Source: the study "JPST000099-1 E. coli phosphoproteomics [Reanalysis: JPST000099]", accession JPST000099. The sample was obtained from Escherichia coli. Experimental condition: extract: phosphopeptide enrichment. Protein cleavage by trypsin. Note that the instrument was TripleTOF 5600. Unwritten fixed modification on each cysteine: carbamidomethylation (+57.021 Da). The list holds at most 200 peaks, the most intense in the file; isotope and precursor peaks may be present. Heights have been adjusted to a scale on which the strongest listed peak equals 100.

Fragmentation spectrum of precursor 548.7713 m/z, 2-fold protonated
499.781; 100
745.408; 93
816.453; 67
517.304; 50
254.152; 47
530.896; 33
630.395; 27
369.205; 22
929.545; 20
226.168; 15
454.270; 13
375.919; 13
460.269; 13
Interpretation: S(ph)LADIGEALK (0.90)
Precursor error: +6.1 ppm | Intensity explained: 81% | Residues whose order the peaks leave open: E7-K10
Labelled peaks: 254.152 b3-H3PO4 | 460.269 y4 | 499.781 prec-H3PO4 2+ | 517.304 y5 | 630.395 y6 | 745.408 y7 | 816.453 y8 | 929.545 y9